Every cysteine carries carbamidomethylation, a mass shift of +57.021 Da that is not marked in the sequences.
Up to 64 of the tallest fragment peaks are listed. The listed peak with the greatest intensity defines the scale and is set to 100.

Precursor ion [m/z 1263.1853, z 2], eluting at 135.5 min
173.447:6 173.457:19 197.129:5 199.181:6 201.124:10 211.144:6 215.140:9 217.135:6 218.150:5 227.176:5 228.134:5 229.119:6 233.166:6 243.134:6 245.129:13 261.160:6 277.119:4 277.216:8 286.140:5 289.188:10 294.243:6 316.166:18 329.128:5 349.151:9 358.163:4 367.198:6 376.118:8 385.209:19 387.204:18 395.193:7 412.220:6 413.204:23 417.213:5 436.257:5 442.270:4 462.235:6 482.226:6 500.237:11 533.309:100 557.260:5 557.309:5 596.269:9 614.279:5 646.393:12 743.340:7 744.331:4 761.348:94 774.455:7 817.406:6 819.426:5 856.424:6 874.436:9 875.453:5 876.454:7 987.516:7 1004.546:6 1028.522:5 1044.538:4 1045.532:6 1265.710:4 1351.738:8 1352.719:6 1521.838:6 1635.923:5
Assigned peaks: 218.150 is y(2), 289.188 is y(3), 436.257 is y(4), 533.309 is y(5), 646.393 is y(6), 774.455 is y(8), 1351.738 is y(13), 1004.546 is b(9), 1521.838 is b(14), 201.124 is y(2)-NH3, 412.220 is b(4)-H2O, 413.204 is b(4)-NH3, 500.237 is b(5)-NH3, 614.279 is b(6)-NH3, 761.348 is b(7)-NH3, 874.436 is b(8)-NH3, 987.516 is b(9)-NH3, 1044.538 is b(10)-NH3, 197.129 is internal TI-H2O, 199.181 is internal IL-CO, 211.144 is internal IP, 215.140 is internal TI, 217.135 is internal PF-CO, 227.176 is internal IL, 233.166 is internal FI-CO, 245.129 is internal PF, 261.160 is internal FI, 316.166 is internal PFA, 349.151 is internal SNF, 387.204 is internal PFAA, 462.235 is internal ISNF
Rank 1: QSTISNFILGLSFITEGAIPFAAK - probable, 90%
Modified residues: none; Elemental formula: C118H185N27O34; Theoretical neutral mass: 2524.3577 Da; Error: -0.7 ppm; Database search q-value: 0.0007; From protein: Phosphoenolpyruvate-dependent sugar phosphotransferase system, EIIA 2 (fruA, D5RB98); Residues: 528-551; Precursor neutral mass: 2524.356 Da

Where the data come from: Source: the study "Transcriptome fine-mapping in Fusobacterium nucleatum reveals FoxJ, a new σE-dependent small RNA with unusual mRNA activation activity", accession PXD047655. The sample originates from Fusobacterium nucleatum subsp. nucleatum ATCC 23726. Sample conditions: strain: ATCC 23726; material: cells; genome: NZ_CP028109.1. Protease: trypsin. Note that the data were acquired on Orbitrap Fusion with HCD fragmentation.